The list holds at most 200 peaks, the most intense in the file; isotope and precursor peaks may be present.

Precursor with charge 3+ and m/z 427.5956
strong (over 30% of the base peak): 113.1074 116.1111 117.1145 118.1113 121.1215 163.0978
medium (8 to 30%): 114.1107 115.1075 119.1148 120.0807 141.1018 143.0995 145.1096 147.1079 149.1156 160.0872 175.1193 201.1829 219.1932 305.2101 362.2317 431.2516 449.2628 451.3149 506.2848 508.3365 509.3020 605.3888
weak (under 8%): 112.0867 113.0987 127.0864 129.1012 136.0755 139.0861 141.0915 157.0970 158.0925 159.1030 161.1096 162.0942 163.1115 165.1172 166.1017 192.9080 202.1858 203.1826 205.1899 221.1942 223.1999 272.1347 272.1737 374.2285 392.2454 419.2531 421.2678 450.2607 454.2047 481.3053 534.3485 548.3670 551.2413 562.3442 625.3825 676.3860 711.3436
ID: [+304.2054]-GSINPGK[+304.2054]
Confidence: medium
Other candidates: [+304.2054]-GSLNPGK[+304.2054], very low
I/L variants: identical fragment masses.
Observed mass: 1279.765 Da
Labelled peaks (best match):
451.3149	y1
508.3365	y2
605.3888	y3
362.2317	b1
449.2628	b2
562.3442	b3
676.3860	b4
431.2516	b2-H2O
421.2678	a2
534.3485	a3
305.2101	tag ion
113.1074	reporter
114.1107	reporter
115.1075	reporter
116.1111	reporter
117.1145	reporter
118.1113	reporter
119.1148	reporter
121.1215	reporter

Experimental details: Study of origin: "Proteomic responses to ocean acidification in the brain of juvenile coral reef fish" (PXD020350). Source species: Acanthochromis polyacanthus. Sample conditions: material: whole brain; time: juvenile, 5 weeks old; extract: protein, tryptic peptides, SCX fractionated; mixed channels: control and elevated CO2 (short-term, long-term, inter-generational) for sensitive and tolerant parental phenotypes. Digestion of the proteins employed trypsin. MS used: Q Exactive HF.